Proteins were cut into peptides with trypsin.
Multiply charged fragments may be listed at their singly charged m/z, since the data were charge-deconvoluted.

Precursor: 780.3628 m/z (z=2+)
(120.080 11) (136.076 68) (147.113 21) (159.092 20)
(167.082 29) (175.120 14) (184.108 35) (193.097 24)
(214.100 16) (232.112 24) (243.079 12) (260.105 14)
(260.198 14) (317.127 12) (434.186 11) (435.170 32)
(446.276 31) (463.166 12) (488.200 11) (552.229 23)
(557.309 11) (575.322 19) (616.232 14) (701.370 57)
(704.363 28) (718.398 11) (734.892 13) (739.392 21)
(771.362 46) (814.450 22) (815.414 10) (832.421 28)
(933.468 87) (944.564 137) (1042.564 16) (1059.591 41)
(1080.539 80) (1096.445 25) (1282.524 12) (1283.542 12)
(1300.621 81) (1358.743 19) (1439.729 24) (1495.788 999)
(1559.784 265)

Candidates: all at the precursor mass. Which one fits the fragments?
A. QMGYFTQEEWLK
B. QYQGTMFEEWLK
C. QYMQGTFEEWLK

Answer: A
For the b and y ions, the match counts are 11 for A, 5 for B and 5 for C.

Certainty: confident
Ion assignments: Imm-F = 120.080, Imm-Y = 136.076, y1 = 147.113, Imm-W = 159.092, a2 = 232.112, b2-NH3 = 243.079, b2 = 260.105, y2 = 260.198, b3 = 317.127, y3 = 446.276, b4-NH3 = 463.166, internal TQEE = 488.200, y4-H2O = 557.309, y4 = 575.322, y5 = 704.363, parent-H2O²⁺ = 771.362, y6 = 832.421, y7 = 933.468, y8 = 1080.539, b9-H2O = 1096.445, b10-H2O = 1282.524, y10 = 1300.621